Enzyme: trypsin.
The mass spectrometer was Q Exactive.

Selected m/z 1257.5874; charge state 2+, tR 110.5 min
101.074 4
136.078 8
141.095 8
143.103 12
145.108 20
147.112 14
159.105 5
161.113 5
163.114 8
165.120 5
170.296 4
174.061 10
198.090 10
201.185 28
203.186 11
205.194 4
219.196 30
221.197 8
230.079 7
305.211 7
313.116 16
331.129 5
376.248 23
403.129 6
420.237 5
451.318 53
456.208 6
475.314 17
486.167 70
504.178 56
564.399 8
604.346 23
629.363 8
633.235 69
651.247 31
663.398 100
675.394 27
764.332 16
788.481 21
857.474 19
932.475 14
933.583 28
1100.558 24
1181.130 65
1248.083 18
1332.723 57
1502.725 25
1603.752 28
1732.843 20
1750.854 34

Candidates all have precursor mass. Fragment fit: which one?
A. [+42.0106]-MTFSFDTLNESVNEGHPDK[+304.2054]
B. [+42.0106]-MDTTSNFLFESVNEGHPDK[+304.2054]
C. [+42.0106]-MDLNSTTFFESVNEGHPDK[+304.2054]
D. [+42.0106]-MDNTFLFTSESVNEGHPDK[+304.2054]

D

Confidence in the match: 99%
Fragment ions: b1 at 174.061, internal DN at 230.079, cleaved tag at 305.211, b3 at 403.129, y1 at 451.318, b4-18 at 486.167, b4 at 504.178, b5-18 at 633.235, b5 at 651.247, y3 at 663.398, b6 at 764.332, y5 at 857.474, y14^2 at 932.475, y7 at 1100.558, y11 at 1502.725, y13-18 at 1732.843, y13 at 1750.854